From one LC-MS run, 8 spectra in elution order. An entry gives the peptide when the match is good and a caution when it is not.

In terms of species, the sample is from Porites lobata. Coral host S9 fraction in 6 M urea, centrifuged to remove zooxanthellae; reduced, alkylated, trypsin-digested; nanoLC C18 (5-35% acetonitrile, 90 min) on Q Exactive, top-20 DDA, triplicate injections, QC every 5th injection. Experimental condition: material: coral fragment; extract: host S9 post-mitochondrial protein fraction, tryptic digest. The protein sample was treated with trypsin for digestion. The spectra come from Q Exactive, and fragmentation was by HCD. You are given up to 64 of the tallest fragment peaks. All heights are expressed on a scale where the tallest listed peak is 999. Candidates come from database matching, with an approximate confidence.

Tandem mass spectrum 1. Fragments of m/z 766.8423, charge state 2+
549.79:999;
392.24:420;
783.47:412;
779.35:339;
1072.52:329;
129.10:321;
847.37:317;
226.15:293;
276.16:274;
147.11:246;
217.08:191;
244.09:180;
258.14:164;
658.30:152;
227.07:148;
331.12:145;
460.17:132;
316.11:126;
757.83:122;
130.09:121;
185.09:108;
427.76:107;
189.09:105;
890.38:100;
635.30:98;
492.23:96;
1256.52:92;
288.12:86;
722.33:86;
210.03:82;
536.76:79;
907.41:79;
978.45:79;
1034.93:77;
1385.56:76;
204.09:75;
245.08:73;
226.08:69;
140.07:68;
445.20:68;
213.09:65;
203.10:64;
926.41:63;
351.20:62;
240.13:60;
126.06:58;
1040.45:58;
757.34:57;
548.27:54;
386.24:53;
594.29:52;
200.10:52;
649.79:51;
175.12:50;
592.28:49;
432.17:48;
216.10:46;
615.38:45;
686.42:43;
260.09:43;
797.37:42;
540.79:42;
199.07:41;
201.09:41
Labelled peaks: {"y1-H2O": 129.10, "y1-NH3": 130.09, "y1": 147.11, "a2": 189.09, "b2-H2O": 199.07, "b2": 217.08, "y2-H2O": 258.14, "y2": 276.16, "b3": 331.12, "a4": 432.17, "b4": 460.17, "y4": 492.23, "y9++": 536.76, "y10-H2O++": 592.28, "y11-NH3++": 649.79, "y11++": 658.30, "prec-H2O++": 757.34, "prec-NH3++": 757.83, "y7": 847.37, "b9": 1040.45, "y9": 1072.52, "b11": 1256.52, "b12": 1385.56}
Call: SENEPKPEESEEK as its M+1 isotope, 99%
Chemical formula: C62H98N16O29
Bonds covered: 7 of 12
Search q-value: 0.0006
Protein: Glucosidase II subunit alpha (PLOB_00041406, A0ABN8PC39)

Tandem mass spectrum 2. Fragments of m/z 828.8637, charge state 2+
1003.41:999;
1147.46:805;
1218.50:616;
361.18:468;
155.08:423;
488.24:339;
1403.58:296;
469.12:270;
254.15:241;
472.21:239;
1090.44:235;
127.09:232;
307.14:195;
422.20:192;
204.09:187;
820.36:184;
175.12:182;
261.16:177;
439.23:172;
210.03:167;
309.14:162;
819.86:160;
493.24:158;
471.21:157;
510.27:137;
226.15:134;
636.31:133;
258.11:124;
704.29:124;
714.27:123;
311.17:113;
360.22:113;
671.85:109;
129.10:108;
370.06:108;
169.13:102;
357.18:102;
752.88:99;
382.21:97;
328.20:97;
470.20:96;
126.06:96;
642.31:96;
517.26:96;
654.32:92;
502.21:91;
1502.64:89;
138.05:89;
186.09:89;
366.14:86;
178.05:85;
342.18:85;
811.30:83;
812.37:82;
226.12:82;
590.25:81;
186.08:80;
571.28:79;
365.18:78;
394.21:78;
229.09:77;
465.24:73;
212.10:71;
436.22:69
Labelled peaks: {"a2": 127.09, "b2": 155.08, "y1": 175.12, "int GQ": 186.09, "a3": 226.15, "int NGG": 229.09, "b3": 254.15, "int GSP[Oxidation]": 258.11, "b4": 311.17, "y3": 361.18, "int PVGQ": 382.21, "b5-NH3": 422.20, "b5": 439.23, "b6-NH3": 493.24, "y10++": 502.21, "b6": 510.27, "y6": 590.25, "b8-H2O": 636.31, "b8": 654.32, "y7": 704.29, "prec-H2O++": 819.86, "prec-NH3++": 820.36, "y10": 1003.41, "y11": 1090.44, "y12": 1147.46, "y13": 1218.50, "y15": 1403.58, "y16": 1502.64}
Call: GPVGQAGSP[Oxidation]GENGGDGER, 70%

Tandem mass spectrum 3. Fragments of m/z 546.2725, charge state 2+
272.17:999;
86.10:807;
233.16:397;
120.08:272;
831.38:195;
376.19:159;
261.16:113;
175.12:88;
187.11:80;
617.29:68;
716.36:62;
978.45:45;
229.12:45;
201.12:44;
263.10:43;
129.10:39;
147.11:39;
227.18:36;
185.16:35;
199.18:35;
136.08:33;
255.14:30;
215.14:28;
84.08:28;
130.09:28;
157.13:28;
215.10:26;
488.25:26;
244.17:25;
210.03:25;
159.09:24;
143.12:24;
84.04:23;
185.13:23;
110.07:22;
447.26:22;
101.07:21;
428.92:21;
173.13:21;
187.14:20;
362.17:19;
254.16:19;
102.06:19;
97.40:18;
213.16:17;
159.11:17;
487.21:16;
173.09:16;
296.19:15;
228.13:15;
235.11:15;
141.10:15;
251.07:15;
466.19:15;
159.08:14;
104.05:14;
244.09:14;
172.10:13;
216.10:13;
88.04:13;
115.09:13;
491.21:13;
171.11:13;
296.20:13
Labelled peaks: {"imm(E-H2O)": 84.04, "imm(L/I)": 86.10, "imm(D)": 88.04, "imm(E)": 102.06, "imm(F)": 120.08, "y1": 175.12, "int DV-CO": 187.11, "int VE-CO": 201.12, "int DV": 215.10, "int VE": 229.12, "a2": 233.16, "int FD-CO": 235.11, "y2-H2O": 254.16, "y2-NH3": 255.14, "b2": 261.16, "int FD": 263.10, "y2": 272.17, "int FDV": 362.17, "b3": 376.19, "y4": 488.25, "int FDVE": 491.21, "y5": 617.29, "y6": 716.36, "y7": 831.38, "y8": 978.45}
Call: IFDVETDPR, 99%
Chemical formula: C48H74N12O17
Bonds covered: 7 of 8
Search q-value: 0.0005
Specificity: one end was not made by the enzyme

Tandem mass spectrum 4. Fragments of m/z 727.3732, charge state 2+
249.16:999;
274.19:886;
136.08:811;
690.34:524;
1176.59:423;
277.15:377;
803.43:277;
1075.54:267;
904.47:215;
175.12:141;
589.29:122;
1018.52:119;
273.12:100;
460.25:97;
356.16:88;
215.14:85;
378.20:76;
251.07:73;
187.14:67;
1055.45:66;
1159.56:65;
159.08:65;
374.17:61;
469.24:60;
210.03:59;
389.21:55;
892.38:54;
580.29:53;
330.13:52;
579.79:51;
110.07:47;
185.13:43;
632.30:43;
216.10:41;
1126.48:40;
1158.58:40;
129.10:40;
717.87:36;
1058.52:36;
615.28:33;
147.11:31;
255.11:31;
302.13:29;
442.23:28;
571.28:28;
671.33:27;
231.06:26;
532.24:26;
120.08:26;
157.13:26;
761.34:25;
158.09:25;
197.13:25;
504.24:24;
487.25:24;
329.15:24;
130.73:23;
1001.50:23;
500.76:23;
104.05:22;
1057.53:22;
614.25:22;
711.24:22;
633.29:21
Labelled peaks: {"imm(Y)": 136.08, "y1-NH3": 158.09, "int TG": 159.08, "y1": 175.12, "int LT-CO": 187.14, "int LT-H2O": 197.13, "int LT": 215.14, "int NT": 216.10, "a2": 249.16, "int TGN-H2O": 255.11, "int TGN": 273.12, "y2": 274.19, "b2": 277.15, "int TEA": 302.13, "int TGNT": 374.17, "b3": 378.20, "y3": 389.21, "y4": 460.25, "y9-H2O++": 500.76, "b5-NH3": 532.24, "y5-H2O": 571.28, "y11-H2O++": 579.79, "y11-NH3++": 580.29, "y5": 589.29, "b6-H2O": 632.30, "b6-NH3": 633.29, "y6": 690.34, "prec-H2O++": 717.87, "y7": 803.43, "y8": 904.47, "y9-NH3": 1001.50, "y9": 1018.52, "y10-H2O": 1057.53, "y10-NH3": 1058.52, "y10": 1075.54, "y11-H2O": 1158.58, "y11-NH3": 1159.56, "y11": 1176.59}
Call: YLTGNTITEADVR as its M+1 isotope, 99%
Chemical formula: C62H101N17O23
Bonds covered: 11 of 12
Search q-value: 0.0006
Protein: GST C-terminal domain-containing protein (PLOB_00005203, A0ABN8QDQ4)

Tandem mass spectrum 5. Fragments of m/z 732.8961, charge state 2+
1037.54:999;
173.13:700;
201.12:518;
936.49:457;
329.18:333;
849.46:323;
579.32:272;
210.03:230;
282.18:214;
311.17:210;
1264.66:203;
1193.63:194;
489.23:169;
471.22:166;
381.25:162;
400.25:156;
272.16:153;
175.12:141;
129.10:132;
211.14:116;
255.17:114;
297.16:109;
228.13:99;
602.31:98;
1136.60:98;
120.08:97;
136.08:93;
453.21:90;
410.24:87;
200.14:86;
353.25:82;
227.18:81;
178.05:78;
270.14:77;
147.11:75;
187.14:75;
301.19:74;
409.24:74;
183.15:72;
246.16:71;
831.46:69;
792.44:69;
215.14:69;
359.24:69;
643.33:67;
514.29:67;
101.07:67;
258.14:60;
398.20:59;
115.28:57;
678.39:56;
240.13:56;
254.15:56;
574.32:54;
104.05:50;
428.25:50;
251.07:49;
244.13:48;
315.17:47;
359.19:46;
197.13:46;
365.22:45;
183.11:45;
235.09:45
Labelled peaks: {"imm(Y)": 136.08, "a2": 173.13, "y1": 175.12, "b2-H2O": 183.11, "b2": 201.12, "int AGV": 228.13, "int GVT-H2O": 240.13, "y2": 246.16, "b3-H2O": 254.15, "int GVT": 258.14, "b3": 272.16, "a4": 301.19, "b4-H2O": 311.17, "b4": 329.18, "y3": 359.24, "a5": 400.25, "b5-H2O": 410.24, "b5": 428.25, "y5": 579.32, "y6": 678.39, "y7": 792.44, "y8": 849.46, "y9": 936.49, "y10": 1037.54, "y11": 1136.60, "y12": 1193.63, "y13": 1264.66}
Call: SIAGVTSGNVGYLAR, 99%
Chemical formula: C63H105N19O21
Bonds covered: 12 of 14
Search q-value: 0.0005
Protein: Aspartate aminotransferase (PLOB_00025903, A0ABN8RS65)
Specificity: one end was not made by the enzyme

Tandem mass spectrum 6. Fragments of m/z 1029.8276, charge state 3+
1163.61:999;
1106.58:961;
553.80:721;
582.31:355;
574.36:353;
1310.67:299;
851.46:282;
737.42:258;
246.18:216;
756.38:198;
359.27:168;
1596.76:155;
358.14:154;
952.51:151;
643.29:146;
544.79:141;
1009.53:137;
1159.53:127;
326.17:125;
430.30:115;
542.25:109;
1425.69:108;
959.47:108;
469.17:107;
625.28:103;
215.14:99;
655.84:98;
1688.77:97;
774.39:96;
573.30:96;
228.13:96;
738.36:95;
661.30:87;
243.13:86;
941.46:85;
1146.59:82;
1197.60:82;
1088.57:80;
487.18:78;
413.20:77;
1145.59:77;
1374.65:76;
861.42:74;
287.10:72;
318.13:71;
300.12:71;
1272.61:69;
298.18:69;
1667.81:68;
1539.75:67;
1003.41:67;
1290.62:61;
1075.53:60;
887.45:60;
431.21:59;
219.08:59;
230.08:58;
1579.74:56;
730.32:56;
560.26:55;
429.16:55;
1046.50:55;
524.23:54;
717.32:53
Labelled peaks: {"b2": 215.14, "int SM": 219.08, "int ND": 230.08, "int IE": 243.13, "y2": 246.18, "int GND": 287.10, "int TES-H2O": 300.12, "int TES": 318.13, "b3-H2O": 326.17, "int AGND": 358.14, "y3": 359.27, "b4-H2O": 413.20, "y4": 430.30, "b4": 431.21, "b5-H2O": 542.25, "y11-H2O++": 544.79, "y11++": 553.80, "b5": 560.26, "y12-H2O++": 573.30, "y6": 574.36, "y12++": 582.31, "b6-H2O": 643.29, "y13++": 655.84, "b6": 661.30, "y7": 737.42, "b7-H2O": 756.38, "b7": 774.39, "y8": 851.46, "b9-H2O": 941.46, "y9": 952.51, "b9": 959.47, "y10": 1009.53, "b10": 1046.50, "y11-H2O": 1088.57, "y11": 1106.58, "y12-H2O": 1145.59, "y12-NH3": 1146.59, "b11-H2O": 1159.53, "y12": 1163.61, "b12-H2O": 1272.61, "b12": 1290.62, "y13": 1310.67, "y14": 1425.69, "y15": 1539.75, "y16-NH3": 1579.74, "y16": 1596.76, "y17": 1667.81}
Call: LTESETLGQSMIEAGNDFGPGTNYGSALVK as its M+1 isotope, 99%
Chemical formula: C132H208N34O49S
Bonds covered: 23 of 29
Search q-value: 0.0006
Protein: Endophilin-B1 (PLOB_00022893, A0ABN8NLR9)

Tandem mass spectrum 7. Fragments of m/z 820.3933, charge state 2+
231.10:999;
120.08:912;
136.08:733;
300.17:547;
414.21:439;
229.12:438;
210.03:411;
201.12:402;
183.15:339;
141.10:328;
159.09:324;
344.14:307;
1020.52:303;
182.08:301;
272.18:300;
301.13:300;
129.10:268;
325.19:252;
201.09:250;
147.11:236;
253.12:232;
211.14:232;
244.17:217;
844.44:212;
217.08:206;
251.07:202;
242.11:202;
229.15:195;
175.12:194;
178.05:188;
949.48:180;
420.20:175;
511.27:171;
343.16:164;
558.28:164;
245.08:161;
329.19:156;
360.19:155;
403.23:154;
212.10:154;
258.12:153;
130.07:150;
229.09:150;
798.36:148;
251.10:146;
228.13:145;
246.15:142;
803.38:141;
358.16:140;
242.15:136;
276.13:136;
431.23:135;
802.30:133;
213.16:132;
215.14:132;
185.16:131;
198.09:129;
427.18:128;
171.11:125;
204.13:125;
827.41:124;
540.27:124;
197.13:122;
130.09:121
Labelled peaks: {"imm(Y)": 136.08, "imm(W)": 159.09, "y2-H2O": 228.13, "y2-NH3": 229.12, "y2": 246.15, "a2": 272.18, "b2": 300.17, "int NPI": 325.19, "y3-NH3": 343.16, "y3": 360.19, "b3": 414.21, "int PIGY": 431.23, "b4": 511.27, "b7-NH3": 827.41, "b7": 844.44}
Call: IWNPIGYGYSENNL, 85%
Chemical formula: C76H106N18O23
Bonds covered: 6 of 13
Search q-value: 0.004
Protein: Uncharacterized protein (PLOB_00033633, A0ABN8P0M1)
Specificity: one end was not made by the enzyme

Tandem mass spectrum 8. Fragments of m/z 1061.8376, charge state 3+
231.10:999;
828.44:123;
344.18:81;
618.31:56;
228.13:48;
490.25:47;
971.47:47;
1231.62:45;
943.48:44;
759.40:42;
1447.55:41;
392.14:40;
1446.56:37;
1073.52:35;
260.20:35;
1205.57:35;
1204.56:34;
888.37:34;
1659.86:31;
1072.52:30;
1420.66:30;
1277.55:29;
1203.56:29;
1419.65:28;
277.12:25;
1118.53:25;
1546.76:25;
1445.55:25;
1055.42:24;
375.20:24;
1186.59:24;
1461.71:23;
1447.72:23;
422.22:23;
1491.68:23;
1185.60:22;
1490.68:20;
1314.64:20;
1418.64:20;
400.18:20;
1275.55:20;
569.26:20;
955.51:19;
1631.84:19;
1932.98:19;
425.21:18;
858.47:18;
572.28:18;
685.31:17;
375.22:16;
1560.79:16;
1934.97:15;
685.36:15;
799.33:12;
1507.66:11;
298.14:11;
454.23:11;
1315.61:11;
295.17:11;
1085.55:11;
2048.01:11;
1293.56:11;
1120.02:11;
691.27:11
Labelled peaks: {"b2": 228.13, "y2": 231.10, "int FE": 277.12, "y3": 344.18, "int NFL": 375.20, "b4": 400.18, "int PNVN": 425.21, "int PNVNF": 572.28, "b7-H2O": 685.31, "int PNVNFL": 685.36, "b9-NH3": 888.37, "y19-NH3++": 1073.52, "y10": 1185.60, "b13-H2O": 1275.55, "b13": 1293.56, "y11": 1314.64, "y12": 1461.71, "b15": 1507.66}
Call: NIGDTTTMADSSVVDTLFENRPNVNFLPD as its M+1 isotope, 90%
Chemical formula: C136H212N36O50S
Bonds covered: 9 of 28
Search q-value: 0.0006
Protein: Acetyl-coenzyme A synthetase (PLOB_00004137, A0ABN8QA23)